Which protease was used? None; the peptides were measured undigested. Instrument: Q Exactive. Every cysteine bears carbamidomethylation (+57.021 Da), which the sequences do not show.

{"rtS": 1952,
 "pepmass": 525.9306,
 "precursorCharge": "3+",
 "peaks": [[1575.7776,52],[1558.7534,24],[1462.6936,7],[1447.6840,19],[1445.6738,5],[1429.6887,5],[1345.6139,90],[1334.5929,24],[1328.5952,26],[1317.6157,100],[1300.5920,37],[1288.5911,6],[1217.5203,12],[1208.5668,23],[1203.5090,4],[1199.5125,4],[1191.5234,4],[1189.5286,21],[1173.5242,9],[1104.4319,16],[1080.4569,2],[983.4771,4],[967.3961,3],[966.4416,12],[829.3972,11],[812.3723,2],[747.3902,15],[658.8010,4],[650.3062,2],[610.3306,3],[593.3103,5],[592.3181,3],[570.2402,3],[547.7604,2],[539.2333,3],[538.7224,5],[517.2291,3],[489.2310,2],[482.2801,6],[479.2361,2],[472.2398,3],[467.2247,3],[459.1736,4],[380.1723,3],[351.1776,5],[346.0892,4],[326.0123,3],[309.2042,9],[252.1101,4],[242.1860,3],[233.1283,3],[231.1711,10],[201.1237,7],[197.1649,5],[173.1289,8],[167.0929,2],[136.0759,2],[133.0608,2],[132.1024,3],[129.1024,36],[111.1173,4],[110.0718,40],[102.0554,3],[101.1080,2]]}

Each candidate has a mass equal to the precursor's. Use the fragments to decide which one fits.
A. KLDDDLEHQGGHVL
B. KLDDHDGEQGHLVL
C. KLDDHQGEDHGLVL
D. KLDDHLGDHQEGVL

It's A: KLDDDLEHQGGHVL.

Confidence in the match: very high, 99%
Annotation: [(132.1024, "y1"), (231.1711, "y2"), (482.2801, "y5"), (610.3306, "y6"), (747.3902, "y7"), (1334.5929, "y12"), (1447.6840, "y13"), (242.1860, "b2"), (472.2398, "b4"), (829.3972, "b7"), (966.4416, "b8"), (547.7604, "b9^2"), (1208.5668, "b11"), (1345.6139, "b12"), (593.3103, "y6-NH3"), (658.8010, "y12-H2O^2"), (1429.6887, "y13-H2O"), (570.2402, "b5-NH3"), (812.3723, "b7-NH3"), (1191.5234, "b11-NH3"), (1328.5952, "b12-NH3"), (101.1080, "a1"), (1317.6157, "a12"), (1575.7776, "p"), (252.1101, "int(GGH)"), (346.0892, "int(DDD)"), (351.1776, "int(GGHV)"), (459.1736, "int(LDDD)"), (102.0554, "Imm-E"), (110.0718, "Imm-H")]